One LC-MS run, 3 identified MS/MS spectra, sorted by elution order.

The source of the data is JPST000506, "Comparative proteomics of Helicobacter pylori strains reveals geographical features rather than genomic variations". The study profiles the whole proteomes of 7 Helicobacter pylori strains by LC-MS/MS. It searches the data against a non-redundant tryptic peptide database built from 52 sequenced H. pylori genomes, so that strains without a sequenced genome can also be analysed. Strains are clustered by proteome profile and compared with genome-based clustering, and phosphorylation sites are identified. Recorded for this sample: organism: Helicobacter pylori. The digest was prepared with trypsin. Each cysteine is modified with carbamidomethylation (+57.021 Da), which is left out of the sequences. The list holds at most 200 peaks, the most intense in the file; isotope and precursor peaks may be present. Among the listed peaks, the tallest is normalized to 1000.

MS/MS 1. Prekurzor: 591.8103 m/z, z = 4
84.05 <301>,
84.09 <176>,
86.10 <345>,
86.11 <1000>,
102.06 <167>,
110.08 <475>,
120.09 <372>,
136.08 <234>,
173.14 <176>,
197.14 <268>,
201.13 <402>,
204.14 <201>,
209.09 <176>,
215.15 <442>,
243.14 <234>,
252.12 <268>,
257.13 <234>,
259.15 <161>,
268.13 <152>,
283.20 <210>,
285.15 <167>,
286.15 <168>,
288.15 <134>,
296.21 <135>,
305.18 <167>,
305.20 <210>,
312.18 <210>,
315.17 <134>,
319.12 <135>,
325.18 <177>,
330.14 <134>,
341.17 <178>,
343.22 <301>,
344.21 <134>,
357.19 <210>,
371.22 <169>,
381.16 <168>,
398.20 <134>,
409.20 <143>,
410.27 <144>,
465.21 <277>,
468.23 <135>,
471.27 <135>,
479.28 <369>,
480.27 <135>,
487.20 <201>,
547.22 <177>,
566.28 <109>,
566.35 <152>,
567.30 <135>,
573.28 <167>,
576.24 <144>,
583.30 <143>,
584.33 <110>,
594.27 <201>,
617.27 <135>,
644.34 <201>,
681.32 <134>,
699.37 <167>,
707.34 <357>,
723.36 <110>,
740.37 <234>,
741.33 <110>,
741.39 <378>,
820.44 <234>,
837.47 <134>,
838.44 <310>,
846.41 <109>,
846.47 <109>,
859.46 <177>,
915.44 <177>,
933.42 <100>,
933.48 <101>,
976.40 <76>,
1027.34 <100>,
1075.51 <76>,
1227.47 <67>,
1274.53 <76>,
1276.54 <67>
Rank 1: DINKLDFSIANAEIIIECTGK
P(correct): 0.99
Runners-up: -
Molecular formula: C103H170N26O35S; Order not fixed by the main ion series: D1-K4, I9-N11, A12-I14, G20-K21
Explained peaks: 201.13 a2+, 204.14 y2+, 288.15 y3-NH3+, 305.18 y3+, 315.17 a3+, 465.21 y4+, 471.27 b4+, 566.35 b5-H2O+, 567.30 y10++, 576.24 y5-H2O+, 584.33 b5+, 594.27 y5+, 699.37 b6+, 707.34 y6+, 820.44 y7+, 846.41 b7+, 915.44 b8-H2O+, 933.48 b8+

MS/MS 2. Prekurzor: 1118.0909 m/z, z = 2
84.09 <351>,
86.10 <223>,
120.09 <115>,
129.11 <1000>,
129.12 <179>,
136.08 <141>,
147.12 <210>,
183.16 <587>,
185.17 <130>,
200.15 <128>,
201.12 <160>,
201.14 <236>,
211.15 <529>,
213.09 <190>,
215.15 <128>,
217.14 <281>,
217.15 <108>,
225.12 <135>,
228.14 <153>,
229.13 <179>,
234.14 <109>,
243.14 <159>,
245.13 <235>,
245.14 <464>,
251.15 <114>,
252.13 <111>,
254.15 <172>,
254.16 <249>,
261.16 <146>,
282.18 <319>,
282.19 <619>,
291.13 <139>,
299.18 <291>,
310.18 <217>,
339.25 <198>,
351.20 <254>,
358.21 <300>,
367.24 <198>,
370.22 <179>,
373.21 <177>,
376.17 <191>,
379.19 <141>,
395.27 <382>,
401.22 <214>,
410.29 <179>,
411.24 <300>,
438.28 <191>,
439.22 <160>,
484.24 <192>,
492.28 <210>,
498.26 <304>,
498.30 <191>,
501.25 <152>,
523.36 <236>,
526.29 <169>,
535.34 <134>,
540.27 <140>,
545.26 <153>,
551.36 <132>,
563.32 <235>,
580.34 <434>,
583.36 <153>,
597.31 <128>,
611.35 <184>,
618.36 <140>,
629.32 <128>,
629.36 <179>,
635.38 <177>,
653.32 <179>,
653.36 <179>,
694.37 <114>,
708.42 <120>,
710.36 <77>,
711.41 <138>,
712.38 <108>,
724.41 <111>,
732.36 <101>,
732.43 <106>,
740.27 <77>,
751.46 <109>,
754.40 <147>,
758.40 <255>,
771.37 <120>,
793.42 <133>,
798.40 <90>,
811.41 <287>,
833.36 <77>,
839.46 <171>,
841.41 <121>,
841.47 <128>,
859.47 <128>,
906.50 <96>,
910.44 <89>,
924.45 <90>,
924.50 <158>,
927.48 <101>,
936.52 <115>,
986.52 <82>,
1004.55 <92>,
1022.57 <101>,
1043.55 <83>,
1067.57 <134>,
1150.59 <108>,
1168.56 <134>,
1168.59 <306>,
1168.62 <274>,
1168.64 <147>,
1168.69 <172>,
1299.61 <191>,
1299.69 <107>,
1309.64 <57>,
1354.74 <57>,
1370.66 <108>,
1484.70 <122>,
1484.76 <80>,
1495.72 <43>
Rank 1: DIKPLALNAMPFLGTLETYK
P(correct): 0.99
Runners-up: -
Molecular formula: C104H167N23O29S; Order not fixed by the main ion series: D1-L7, P11-F12, Y19-K20
Explained peaks: 201.12 a2+, 310.18 y2+, 411.24 y3+, 540.27 y4+, 653.36 y5+, 732.43 b14-H2O++, 751.46 b7+, 754.40 y6+, 793.42 y7-H2O+, 811.41 y7+, 839.46 b16-H2O++, 906.50 y8-H2O+, 924.50 y8+, 936.52 b9+, 1067.57 b10+, 1150.59 y10-H2O+, 1168.62 y10+, 1299.69 y11+, 1370.66 y12+, 1484.70 y13+

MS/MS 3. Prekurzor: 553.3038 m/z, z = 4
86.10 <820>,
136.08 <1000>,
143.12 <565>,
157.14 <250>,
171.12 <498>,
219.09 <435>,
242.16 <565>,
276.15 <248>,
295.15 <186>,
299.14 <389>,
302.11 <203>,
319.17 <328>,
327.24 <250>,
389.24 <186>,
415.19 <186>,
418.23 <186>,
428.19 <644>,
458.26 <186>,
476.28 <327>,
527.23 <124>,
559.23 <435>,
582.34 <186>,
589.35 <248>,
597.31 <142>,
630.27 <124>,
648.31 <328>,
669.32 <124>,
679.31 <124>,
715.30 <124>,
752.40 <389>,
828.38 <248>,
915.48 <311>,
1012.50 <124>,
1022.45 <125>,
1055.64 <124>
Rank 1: AVAIPSQDMVLGLYYLSLEK
P(correct): 0.90
Runners-up: -
Molecular formula: C102H164N22O30S; Order not fixed by the main ion series: A1-V10, L11-L13, E19-K20
Explained peaks: 276.15 y2+, 389.24 y3+, 458.26 y7++, 476.28 y4+, 589.35 y5+, 752.40 y6+, 915.48 y7+, 1012.50 b10+